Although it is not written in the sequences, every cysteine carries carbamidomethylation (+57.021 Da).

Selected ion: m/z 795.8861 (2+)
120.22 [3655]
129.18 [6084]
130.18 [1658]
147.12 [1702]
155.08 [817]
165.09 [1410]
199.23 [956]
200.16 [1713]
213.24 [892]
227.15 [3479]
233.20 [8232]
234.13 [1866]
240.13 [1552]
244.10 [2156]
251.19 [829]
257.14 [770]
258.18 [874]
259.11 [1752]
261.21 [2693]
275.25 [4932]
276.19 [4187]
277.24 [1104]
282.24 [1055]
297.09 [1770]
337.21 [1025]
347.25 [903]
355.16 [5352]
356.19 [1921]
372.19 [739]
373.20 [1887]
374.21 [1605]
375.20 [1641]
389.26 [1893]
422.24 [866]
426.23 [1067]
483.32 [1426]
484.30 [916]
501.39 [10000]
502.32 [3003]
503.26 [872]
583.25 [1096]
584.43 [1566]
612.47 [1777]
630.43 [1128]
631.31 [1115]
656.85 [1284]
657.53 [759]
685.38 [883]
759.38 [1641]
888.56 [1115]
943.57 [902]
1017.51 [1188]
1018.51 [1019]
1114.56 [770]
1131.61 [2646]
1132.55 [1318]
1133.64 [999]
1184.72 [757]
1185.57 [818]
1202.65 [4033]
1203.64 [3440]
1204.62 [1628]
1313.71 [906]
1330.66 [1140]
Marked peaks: 120.22 is imm. F | 129.18 is y1-H2O | 147.12 is y1 | 233.20 is a2 | 257.14 is y2-H2O | 258.18 is y2-NH3 | 261.21 is b2 | 275.25 is y2 | 372.19 is b3-NH3 | 389.26 is b3 | 483.32 is y4-H2O | 501.39 is y4 | 502.32 is y4 isotope | 612.47 is y5-H2O | 630.43 is y5 | 685.38 is b6-H2O | 759.38 is y6 | 888.56 is y7 | 1017.51 is y8 | 1114.56 is y9-NH3 | 1131.61 is y9 | 1132.55 is y9 isotope | 1184.72 is y10-H2O | 1185.57 is y10-NH3 | 1202.65 is y10 | 1203.64 is y10 isotope | 1330.66 is y11
Potential peptides: {"LFQANEEEEPEKK": "99%"}
PTMs: none | Theoretical neutral mass: 1589.7573 Da | Order not fixed by the main ion series: L1-F2, P10-E11

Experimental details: organism=Rattus norvegicus. Recorded for this sample: material: cortical neuron lysate; time: 7 days in vitro; extract: GST-14-3-3 epsilon pull-down. Protease used: trypsin. The experiment used Orbitrap Fusion as its mass spectrometer. MS2 resolution: low (0.5 m/z tolerance).